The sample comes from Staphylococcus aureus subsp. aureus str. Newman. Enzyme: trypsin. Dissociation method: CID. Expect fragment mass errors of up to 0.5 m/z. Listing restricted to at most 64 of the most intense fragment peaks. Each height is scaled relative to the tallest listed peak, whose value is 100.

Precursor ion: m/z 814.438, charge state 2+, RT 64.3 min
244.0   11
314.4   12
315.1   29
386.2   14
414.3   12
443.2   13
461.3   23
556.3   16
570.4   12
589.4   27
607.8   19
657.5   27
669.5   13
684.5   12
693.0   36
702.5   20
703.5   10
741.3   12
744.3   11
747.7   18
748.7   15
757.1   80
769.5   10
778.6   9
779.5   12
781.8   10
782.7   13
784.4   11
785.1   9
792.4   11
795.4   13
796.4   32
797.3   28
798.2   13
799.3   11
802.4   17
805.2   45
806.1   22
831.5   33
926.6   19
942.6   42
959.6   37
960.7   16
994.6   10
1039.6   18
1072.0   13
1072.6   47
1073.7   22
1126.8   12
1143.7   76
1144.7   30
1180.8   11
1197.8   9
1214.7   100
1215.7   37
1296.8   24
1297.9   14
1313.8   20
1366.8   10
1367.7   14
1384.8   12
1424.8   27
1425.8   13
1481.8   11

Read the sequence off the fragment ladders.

Precursor (2+) at m/z 814.438: neutral mass 1626.861 Da.

Reading the y ions from the C-terminus, with water plus a proton (19.018) as the start:
y? 461.3: +442.3 = a gap, left open
y? 589.4: +128.1 = K/Q
y? 702.5: +113.1 = L/I
y? 831.5: +129.0 = E
y? 959.6: +128.1 = K/Q
y? 1072.6: +113.0 = L/I
y? 1143.7: +71.1 = A
y? 1214.7: +71.0 = A
y? 1313.8: +99.1 = V
y? 1384.8: +71.0 = A
How far from the last y ion to MH+? 243.1 = possibly D + K/Q, or E + N, or G + W, or R + S (order not shown)

The b ladder begins at 1.007 (a proton) and is read from the N-terminus:
b? 315.1: +314.1 = possibly K/Q + W (order not shown)
b? 414.3: +99.2 = V
b? 556.3: +142.0 = a gap consistent with A + A
b? 669.5: +113.2 = L/I
b? 926.6: +257.1 = possibly A + W, or C(+57.02) + P, or E + K/Q, or R + T (order not shown)
b? 1039.6: +113.0 = L/I
b? 1424.8: +385.2 = a gap, left open
b? 1481.8: +57.0 = G
From the last b ion up to MH+ less water: 128.1 = K/Q

Between the cleavages of b 1424.8 and y 461.3, by the precursor mass: 257.2 = possibly A + W, or C(+57.02) + P, or E + K/Q, or R + T (order not shown)

These singly charged ions give only part of the sequence: (243.1 Da)AVAAL(K/Q)EL(K/Q)(257.2 Da)G(K/Q). Each L may be isoleucine.

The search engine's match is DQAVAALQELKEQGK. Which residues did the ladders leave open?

243.1: DQ, 243.086 by calculation
257.2: EQ, 257.101 by calculation
Total: 1626.858 Da calculated, 1626.861 Da from the precursor.

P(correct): 0.99
Annotation: b3 315.1 | a4 386.2 | b4 414.3 | y4 461.3 | b6 556.3 | y5 589.4 | y11^2 607.8 | y12^2 657.5 | b7 669.5 | y13^2 693.0 | y6 702.5 | y6 isotope 703.5 | y14^2 757.1 | a8 769.5 | b8-H2O 779.5 | prec-H2O^2 805.2 | y7 831.5 | b9 926.6 | y8-NH3 942.6 | y8 959.6 | y8 isotope 960.7 | b10 1039.6 | y9 1072.6 | y9 isotope 1073.7 | y10 1143.7 | y10 isotope 1144.7 | y11 1214.7 | y11 isotope 1215.7 | b12 or y12-NH3 1296.8 | y12 1313.8 | y13-H2O 1366.8 | y13 1384.8 | b13 1424.8 | b13 isotope 1425.8 | b14 1481.8